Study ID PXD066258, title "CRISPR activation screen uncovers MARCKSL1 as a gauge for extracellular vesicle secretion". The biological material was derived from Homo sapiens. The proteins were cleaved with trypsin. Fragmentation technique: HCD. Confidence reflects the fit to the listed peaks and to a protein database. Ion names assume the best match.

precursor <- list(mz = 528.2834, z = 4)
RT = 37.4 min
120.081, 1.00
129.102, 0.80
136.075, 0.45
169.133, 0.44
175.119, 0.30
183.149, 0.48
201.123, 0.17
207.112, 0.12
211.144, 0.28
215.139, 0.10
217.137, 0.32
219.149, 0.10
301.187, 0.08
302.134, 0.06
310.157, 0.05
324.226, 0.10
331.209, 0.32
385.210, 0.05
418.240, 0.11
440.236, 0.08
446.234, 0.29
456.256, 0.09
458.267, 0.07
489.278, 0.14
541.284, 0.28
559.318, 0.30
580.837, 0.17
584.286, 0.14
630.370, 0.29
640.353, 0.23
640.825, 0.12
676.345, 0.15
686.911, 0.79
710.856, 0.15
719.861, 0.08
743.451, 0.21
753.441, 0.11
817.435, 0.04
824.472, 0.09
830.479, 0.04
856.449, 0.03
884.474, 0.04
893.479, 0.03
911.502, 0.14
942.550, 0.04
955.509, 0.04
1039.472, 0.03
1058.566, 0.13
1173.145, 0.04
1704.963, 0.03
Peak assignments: 136.075 imm Y, 331.209 y3+, 559.318 y5+, 175.119 y1+, 446.234 y4+, 710.856 b13-H2O++, 676.345 b12++, 584.286 b10++, 640.825 b11++, 719.861 b13++, 385.210 internal LDGV, 830.479 y8+
Call: KYSSTERDSLLASLLDGVR (fairly confident)
Elemental formula: C90H152N26O32
Intensity explained: 24%
Backbone bonds with an ion: 8 of 18
Protein: DnaJ homolog subfamily C member 13 (DNAJC13, O75165)
Position in protein: 305-323
Taxon: Homo sapiens
Neutral mass: 2109.104 Da
Residues whose order the peaks leave open: K1-L10, G17-V18